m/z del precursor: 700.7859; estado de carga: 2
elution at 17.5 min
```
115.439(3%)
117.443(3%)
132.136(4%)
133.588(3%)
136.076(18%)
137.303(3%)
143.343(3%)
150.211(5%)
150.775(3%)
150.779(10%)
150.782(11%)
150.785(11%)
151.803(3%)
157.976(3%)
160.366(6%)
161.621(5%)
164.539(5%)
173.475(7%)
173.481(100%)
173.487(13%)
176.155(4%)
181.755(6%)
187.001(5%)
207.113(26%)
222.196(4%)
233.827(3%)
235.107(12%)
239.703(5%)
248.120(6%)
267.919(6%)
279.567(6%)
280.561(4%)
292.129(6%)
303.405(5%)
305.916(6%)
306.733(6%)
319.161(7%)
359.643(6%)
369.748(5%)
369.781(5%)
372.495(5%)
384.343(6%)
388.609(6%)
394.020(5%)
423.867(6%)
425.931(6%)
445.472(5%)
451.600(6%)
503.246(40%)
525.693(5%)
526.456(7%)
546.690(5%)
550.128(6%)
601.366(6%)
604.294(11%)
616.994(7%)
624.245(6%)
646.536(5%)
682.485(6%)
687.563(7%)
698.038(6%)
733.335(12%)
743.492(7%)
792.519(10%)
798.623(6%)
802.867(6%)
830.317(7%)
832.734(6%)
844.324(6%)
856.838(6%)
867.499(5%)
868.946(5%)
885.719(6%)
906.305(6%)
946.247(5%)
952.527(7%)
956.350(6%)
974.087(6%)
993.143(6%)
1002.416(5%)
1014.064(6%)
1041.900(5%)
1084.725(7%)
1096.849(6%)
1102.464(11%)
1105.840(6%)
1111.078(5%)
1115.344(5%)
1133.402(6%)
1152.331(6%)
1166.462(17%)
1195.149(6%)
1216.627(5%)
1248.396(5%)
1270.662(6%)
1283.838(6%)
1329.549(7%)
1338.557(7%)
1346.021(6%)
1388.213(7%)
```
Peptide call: YAGDNM[Oxidation]ETPSGDK
ID confidence: near certain
Other possibilities: none in contention
PTMs: oxidation on M6
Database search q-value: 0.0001
Organism: Chlamydomonas reinhardtii
Residues the ladder does not order: Y1-A2, D4-M6, P9-S10, G11-K13
Interpreted peaks: 136.076 Imm-Y, 207.113 a2, 235.107 b2, 292.129 b3, 319.161 y3, 503.246 y5, 604.294 y6, 733.335 y7, 1102.464 y11-CH4SO, 1166.462 y11

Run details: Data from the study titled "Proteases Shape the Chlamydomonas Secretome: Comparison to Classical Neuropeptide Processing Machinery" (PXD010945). Species sampled: Chlamydomonas reinhardtii. Recorded for this sample: material: soluble secretome of mating gametes; extract: SDS-PAGE gel slice, tryptic digest. Protein digestion was performed with trypsin. Mass spectrometer Orbitrap Fusion, fragmentation HCD.